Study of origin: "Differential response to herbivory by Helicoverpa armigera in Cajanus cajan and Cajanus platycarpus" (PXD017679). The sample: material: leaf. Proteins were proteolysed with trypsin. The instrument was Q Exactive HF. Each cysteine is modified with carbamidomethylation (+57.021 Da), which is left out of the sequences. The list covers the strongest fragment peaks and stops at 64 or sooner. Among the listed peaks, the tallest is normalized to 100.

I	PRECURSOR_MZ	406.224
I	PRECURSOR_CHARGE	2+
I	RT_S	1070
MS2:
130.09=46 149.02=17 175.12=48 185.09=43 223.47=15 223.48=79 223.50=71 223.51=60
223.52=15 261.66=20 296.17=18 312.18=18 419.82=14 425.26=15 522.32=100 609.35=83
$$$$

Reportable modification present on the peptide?
No modification to report.

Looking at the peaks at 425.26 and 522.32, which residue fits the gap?
Peak-to-peak difference 97.06; matches proline (P), residue mass 97.05.

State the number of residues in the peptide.
7 residues.

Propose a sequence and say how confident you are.
TTSPIHR (confidence 99%)

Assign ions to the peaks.
175.12 is y1, 185.09 is b2-H2O, 261.66 is y4++, 296.17 is y5-H2O++, 312.18 is y2, 425.26 is y3, 522.32 is y4, 609.35 is y5

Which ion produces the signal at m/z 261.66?
m/z 261.66 = y4++; the last 4 residues (PIHR), charge 2+.

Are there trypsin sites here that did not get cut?
The peptide contains none.